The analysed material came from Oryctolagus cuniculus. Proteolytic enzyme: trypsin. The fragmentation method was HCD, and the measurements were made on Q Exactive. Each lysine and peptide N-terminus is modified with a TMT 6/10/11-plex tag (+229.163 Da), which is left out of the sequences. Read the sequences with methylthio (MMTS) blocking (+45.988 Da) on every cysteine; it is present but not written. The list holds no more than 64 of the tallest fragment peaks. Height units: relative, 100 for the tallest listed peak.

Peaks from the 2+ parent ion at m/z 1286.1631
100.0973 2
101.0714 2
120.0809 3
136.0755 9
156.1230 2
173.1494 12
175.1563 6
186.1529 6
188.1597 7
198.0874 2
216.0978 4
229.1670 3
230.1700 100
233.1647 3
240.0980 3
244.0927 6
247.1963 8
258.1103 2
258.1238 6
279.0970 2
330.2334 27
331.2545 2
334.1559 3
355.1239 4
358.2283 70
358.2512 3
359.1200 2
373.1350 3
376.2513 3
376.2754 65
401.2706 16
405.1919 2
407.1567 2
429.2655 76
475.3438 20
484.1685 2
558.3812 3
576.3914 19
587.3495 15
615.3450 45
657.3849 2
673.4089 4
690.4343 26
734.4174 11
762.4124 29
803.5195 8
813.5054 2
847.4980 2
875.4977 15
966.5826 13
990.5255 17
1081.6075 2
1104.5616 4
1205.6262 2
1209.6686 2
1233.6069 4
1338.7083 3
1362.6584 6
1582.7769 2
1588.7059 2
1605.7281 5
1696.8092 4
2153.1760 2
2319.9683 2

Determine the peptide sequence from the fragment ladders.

The 2+ precursor ion, m/z 1286.1631, has neutral mass 2570.312 Da.

Reading from the C-terminal end, the y series starts at water plus a proton (19.018):
y1 376.2754: +357.2576 = K(+229.16)
y2 475.3438: +99.0684 = V
y3 576.3914: +101.0476 = T
y4 690.4343: +114.0429 = N
y5 803.5195: +113.0852 = L/I
y6 966.5826: +163.0631 = Y
y7 1081.6075: +115.0249 = D
y8 1209.6686: +128.0611 = Q
y9 1338.7083: +129.0397 = E
y? 1696.8092: +358.1009 = an unresolved gap
Taking the last y ion from MH+ leaves 874.51 = an unresolved gap

In the b series, reading runs from the N-terminus and begins at a proton (1.007):
b1 358.2283: +357.2210 = Q with the terminal +229.16
b2 429.2655: +71.0372 = A
b3 615.3450: +186.0795 = W
b4 762.4124: +147.0674 = F
b5 875.4977: +113.0853 = L/I
b6 990.5255: +115.0278 = D
b7 1104.5616: +114.0361 = N
b8 1233.6069: +129.0453 = E
b9 1362.6584: +129.0515 = E
b11 1605.7281: +243.0697 = perhaps D + Q, or E + N (order unknown)

The matched sequence, QAWFIDNEEQDYINTVK, has a theoretical mass of 2570.306 Da. Telling L from I takes more than these masses.

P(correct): 99%
Fragment annotation: 101.0714 = imm. Q, 120.0809 = imm. F, 136.0755 = imm. Y, 198.0874 = int NT-H2O, 216.0978 = int NT, 230.1700 = tag ion, 240.0980 = int EQ-H2O, 244.0927 = int NE, 258.1103 = int EQ, 258.1238 = int AW, 279.0970 = int DY, 330.2334 = a1, 334.1559 = int WF, 355.1239 = int NEE-H2O, 358.2283 = b1, 359.1200 = int DNE, 373.1350 = int NEE, 376.2754 = y1, 401.2706 = a2, 405.1919 = int AWF, 407.1567 = int QDY, 429.2655 = b2, 475.3438 = y2, 558.3812 = y3-H2O, 576.3914 = y3, 587.3495 = a3, 615.3450 = b3, 673.4089 = y4-NH3, 690.4343 = y4, 734.4174 = a4, 762.4124 = b4, 803.5195 = y5, 847.4980 = a5, 875.4977 = b5, 966.5826 = y6, 990.5255 = b6, 1081.6075 = y7, 1104.5616 = b7, 1209.6686 = y8, 1233.6069 = b8, 1338.7083 = y9, 1362.6584 = b9, 1588.7059 = b11-NH3, 1605.7281 = b11, 1696.8092 = y12